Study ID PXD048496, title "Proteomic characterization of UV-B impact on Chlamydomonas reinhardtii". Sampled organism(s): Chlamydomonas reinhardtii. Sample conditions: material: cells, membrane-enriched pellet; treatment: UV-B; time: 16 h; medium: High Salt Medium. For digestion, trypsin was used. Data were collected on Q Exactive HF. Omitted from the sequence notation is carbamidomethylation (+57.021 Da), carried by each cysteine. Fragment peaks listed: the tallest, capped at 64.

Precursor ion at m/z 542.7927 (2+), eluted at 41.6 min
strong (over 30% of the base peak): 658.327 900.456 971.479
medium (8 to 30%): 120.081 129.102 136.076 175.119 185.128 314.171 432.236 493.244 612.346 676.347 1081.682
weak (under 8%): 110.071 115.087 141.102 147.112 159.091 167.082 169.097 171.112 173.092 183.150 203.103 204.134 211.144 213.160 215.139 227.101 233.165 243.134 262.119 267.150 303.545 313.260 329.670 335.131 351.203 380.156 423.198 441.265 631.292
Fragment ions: 175.12 -> y1+, 432.24 -> y3+, 658.33 -> y5+, 329.67 -> y5++, 900.46 -> y7+, 971.48 -> y8+, 185.13 -> b2+, 314.17 -> b3+, 183.15 -> int. LP-CO, 211.14 -> int. LP, 215.14 -> int. EL-CO, 227.10 -> int. PE, 243.13 -> int. EL, 159.09 -> immonium W
First choice: IAELPEWAR (near certain)
Intensity explained: 61%
Order taken from the database: P5-E6, W7-A8